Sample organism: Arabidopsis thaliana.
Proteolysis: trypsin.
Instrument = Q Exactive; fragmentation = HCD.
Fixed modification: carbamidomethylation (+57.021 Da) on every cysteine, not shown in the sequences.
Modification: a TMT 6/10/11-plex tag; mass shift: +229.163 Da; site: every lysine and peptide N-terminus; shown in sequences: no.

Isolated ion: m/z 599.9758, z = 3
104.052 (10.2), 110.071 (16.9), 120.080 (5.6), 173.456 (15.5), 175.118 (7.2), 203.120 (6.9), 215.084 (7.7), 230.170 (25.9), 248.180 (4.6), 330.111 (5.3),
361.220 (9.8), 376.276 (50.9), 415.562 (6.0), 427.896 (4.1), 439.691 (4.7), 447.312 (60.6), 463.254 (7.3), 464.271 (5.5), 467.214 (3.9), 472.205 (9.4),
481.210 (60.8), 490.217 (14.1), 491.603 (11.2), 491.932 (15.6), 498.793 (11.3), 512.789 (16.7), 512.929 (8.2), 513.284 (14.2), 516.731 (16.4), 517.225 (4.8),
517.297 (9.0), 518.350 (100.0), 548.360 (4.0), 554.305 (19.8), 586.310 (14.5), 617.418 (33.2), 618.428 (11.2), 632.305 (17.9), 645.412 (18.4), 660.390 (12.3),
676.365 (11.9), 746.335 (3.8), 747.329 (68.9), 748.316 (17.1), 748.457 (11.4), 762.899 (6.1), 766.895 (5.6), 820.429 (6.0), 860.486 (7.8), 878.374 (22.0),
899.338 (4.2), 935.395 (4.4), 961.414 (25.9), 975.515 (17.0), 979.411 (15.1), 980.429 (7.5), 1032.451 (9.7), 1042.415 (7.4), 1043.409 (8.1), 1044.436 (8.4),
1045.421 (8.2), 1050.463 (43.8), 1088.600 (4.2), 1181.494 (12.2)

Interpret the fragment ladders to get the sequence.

The precursor at m/z 599.9758, charge 3+, has a neutral mass of 1796.906 Da.

y ions read from the C-terminal end; the starting point is water plus a proton (19.018):
y1 376.276: +357.258 = K(+229.16)
y2 447.312: +71.036 = A
y3 518.350: +71.038 = A
y4 617.418: +99.068 = V
y5 748.457: +131.039 = M
From the end of the y ladder to the whole peptide (MH+): 1049.46 = a gap (residues unknown)

b ladder as read from the N-terminus, with a proton (1.007) as the base:
b ion 632.305: +631.298 = a gap (residues unknown)
b ion 747.329: +115.024 = D
b ion 878.374: +131.045 = M
b ion 979.411: +101.037 = T
b ion 1050.463: +71.052 = A
b ion 1181.494: +131.031 = M

Reading, N- to C-terminus: {631.298}DMTAMVAAK (unresolved stretches are given as masses).

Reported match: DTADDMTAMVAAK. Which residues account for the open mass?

- [+229.1629]-DTAD: calculated 631.302, observed 631.298
Total: 1796.905 Da calculated, 1796.906 Da from the precursor.

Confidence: 99%
Annotated peaks: y1 376.276 | y2 447.312 | y3 518.350 | y4 617.418 | y5 748.457 | b4 632.305 | b5 747.329 | b6 878.374 | b7 979.411 | b8 1050.463 | b9 1181.494 | y8-H2O^2 517.297 | b7-H2O 961.414 | b8-H2O 1032.451 | imm M 104.052 | intact tag 230.170